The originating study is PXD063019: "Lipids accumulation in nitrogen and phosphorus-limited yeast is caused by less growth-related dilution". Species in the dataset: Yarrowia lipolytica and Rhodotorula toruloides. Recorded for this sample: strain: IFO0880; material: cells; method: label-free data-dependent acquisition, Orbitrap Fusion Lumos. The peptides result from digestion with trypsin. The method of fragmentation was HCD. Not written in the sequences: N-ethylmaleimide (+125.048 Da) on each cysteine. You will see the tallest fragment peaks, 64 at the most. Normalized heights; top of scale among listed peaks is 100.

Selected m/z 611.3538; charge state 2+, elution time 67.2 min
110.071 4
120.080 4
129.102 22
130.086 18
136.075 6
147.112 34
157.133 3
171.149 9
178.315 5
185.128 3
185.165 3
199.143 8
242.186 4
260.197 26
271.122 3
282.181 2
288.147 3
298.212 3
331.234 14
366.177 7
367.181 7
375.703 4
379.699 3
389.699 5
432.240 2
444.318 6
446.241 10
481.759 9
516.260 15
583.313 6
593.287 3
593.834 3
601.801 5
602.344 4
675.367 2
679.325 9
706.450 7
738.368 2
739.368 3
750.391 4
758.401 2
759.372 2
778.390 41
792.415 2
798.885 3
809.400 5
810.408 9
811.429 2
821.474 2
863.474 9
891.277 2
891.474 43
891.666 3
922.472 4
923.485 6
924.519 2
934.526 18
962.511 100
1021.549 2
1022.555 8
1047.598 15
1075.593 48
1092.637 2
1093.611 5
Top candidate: MRLDYVLALK (almost certain, 99%)
PTMs: none
Elemental formula: C56H96N14O14S
Theoretical neutral mass: 1220.6951 Da
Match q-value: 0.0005
Peak assignments: y1 at 147.112, y2 at 260.197, y3 at 331.234, y4 at 444.318, y6 at 706.450, y7 at 821.474, b2 at 288.147, b4 at 516.260, b5 at 679.325, b6 at 778.390, b6++ at 389.699, b7 at 891.474, b7++ at 446.241, b8 at 962.511, b8++ at 481.759, b9 at 1075.593, y1-H2O at 129.102, y1-NH3 at 130.086, y2-H2O at 242.186, b2-NH3 at 271.122, a6 at 750.391, a7 at 863.474, a9 at 1047.598, prec-H2O++ at 602.344, int(LA-CO) at 157.133, int(LA) at 185.128, int(LAL) at 298.212, immonium Y at 136.075